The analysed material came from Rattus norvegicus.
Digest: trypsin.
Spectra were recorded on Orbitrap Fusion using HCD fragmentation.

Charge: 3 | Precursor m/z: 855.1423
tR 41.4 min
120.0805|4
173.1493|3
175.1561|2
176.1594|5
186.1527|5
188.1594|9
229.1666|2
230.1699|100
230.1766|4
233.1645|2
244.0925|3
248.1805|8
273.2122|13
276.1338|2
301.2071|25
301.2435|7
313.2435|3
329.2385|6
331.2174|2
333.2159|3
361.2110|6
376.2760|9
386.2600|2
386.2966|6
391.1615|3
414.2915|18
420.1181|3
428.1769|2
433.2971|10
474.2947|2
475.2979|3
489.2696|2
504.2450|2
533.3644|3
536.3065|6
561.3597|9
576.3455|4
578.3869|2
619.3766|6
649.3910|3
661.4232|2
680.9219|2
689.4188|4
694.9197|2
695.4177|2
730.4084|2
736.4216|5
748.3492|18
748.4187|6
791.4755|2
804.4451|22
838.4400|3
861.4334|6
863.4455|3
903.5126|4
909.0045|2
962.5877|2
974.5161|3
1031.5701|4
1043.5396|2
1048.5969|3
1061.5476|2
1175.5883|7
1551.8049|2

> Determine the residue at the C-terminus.
Residue: lysine (K).

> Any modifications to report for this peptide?
Yes, the peptide has a TMT 6/10/11-plex tag on the N-terminus, a TMT 6/10/11-plex tag on K8 and a TMT 6/10/11-plex tag on K16.

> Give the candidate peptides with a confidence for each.
[TMT6plex]-ALFQDVQK[TMT6plex]PSQDEWGK[TMT6plex] 99%

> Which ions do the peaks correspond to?
ion	m/z
intact tag	230.17
b1	301.21
b5	804.45
b2	414.29
a1	273.21
y2	433.30
y1	376.28
b3	561.36
y8	1175.59
y3	619.38
y4	748.42
a2	386.30
b4	689.42
b7	1031.57
b6	903.51
immonium F	120.08
int. FQD	391.16
a3	533.36
y5	863.45
int. PSQD	428.18
b8^2+ M+1	695.42
b8^2+	694.92
y4-18	730.41
int. LFQD	504.25
a4	661.42

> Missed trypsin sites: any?
Zero missed sites.

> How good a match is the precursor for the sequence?
By calculation the m/z is 855.1423, which means an error of 0.0 ppm.

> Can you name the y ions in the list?
y1, y2, y3, y4, y5 and y8.

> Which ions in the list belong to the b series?
b1, b2, b3, b4, b5, b6, b7 and b8.